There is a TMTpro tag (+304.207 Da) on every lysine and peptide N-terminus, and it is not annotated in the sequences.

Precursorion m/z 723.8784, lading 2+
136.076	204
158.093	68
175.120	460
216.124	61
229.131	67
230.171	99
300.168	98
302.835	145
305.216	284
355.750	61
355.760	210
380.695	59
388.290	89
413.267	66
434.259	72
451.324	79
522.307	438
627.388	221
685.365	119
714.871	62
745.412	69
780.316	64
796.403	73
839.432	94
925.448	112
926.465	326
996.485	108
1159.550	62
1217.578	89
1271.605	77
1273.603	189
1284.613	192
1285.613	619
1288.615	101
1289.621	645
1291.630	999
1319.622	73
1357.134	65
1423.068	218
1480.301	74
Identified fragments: y1 +R at 175.120; y4 +AYI at 522.307; y7 +STE at 839.432; y8 +S at 926.465; b5 at 796.403; b6 +E at 925.448; b7 +A at 996.485; b8 +Y at 1159.550; y1-NH3 at 158.093; precursor-H2O^2+ at 714.871; immonium Y at 136.076; intact tag at 305.216
Rank 1: SESSTEAYIR, probability 0.99
Precursor mass error: +6.9 ppm
Matched intensity: 32%
Bond coverage: 7 of 9
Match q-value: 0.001
From protein: 1-phosphatidylinositol 4,5-bisphosphate phosphodiesterase gamma-2 (Plcg2, Q8CIH5)
Protein positions: 338-347
Taxon: Mus musculus
Neutral mass: 1445.742 Da
Order not fixed by the main ion series: S1-E2, S4-T5

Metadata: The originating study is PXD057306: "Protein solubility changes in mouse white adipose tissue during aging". The specimen is from Mus musculus. Proteins were proteolysed with trypsin. Mass spectrometer: Q Exactive HF. Fragmentation method: HCD.